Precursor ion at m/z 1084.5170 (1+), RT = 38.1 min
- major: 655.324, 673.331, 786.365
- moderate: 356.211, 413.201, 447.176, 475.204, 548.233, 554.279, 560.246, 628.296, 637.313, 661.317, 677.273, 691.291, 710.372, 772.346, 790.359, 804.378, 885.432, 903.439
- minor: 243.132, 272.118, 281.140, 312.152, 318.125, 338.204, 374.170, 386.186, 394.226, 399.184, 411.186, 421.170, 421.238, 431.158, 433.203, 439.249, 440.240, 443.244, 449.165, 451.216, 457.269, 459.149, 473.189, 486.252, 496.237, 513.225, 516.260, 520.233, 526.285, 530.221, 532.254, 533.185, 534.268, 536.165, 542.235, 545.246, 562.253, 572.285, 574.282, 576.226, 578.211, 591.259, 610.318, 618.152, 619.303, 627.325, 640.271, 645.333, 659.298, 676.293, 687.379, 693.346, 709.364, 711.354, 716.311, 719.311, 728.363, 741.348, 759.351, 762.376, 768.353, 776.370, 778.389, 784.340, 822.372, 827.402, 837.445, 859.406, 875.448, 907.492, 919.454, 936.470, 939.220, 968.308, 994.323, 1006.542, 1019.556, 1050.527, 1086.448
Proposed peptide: EIITDTMVY
Reliability: very strong, 99%
Modifications: none
Formula: C48H77N9O17S
Cleavages seen: 7 of 8
Organism: Homo sapiens
Stretches of unproven order: E1-I2
Explained peaks: b6 = 673.331, b6-H2O = 655.324, b7-H2O = 786.365, b7 = 804.378, b8-H2O = 885.432, b8 = 903.439, b3 = 356.211, b5-H2O = 554.279, internal TDTM = 449.165, b4 = 457.269, internal IITD = 443.244, b5 = 572.285, internal TDT = 318.125, a7 = 776.370, b4-H2O = 439.249, b2 = 243.132, a6 = 645.333, a8 = 875.448, y4 = 513.225, y2 = 281.140

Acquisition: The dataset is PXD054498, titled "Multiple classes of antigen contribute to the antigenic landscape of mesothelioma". Sample: Homo sapiens. Sample details: material: pleural effusion cells; clinical group: epithelioid malignant pleural mesothelioma; extract: HLA class I peptides (W6/32 immunoprecipitation). Protease digestion: not performed. Data acquired on Bruker Daltonics timsTOF series.